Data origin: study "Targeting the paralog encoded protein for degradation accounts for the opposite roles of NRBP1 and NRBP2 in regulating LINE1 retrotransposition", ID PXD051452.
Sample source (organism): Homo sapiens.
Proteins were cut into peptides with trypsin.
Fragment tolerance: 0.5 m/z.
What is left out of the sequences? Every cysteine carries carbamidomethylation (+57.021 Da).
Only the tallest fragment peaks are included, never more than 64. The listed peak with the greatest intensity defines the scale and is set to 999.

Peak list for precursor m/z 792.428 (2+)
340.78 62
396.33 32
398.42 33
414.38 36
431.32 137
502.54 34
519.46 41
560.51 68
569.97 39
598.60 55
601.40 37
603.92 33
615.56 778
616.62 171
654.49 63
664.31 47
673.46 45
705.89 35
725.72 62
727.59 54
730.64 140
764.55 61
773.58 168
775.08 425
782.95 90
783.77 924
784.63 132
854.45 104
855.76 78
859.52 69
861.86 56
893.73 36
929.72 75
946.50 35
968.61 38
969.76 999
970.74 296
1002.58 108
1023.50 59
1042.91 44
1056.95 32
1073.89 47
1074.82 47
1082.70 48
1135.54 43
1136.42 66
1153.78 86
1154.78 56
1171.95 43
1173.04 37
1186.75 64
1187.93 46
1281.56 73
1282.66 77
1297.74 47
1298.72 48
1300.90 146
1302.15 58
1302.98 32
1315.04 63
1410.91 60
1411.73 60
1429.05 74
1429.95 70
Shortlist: {"LRQLAE(me)EDLAQQR": "strong"}
Modified residues: methylation on E6
Calculated mass: 1582.8427 Da
Intensity explained: 58%
From protein: Plectin (PLEC, Q15149)
Position in protein: 2430-2442
Residues whose order the peaks leave open: L1-Q3, L4-A5, Q11-R13
Annotated peaks:
  398.42 b3+
  414.38 y3-NH3+
  431.32 y3+
  615.56 y5+
  616.62 y5+ isotope
  725.72 b6+
  730.64 y6+
  783.77 precursor-H2O++
  854.45 b7+
  859.52 y7+
  969.76 b8+
  970.74 b8+ isotope
  1002.58 y8+
  1082.70 b9+
  1153.78 b10+
  1154.78 b10+ isotope
  1186.75 y10+
  1187.93 y10+ isotope
  1297.74 y11-NH3+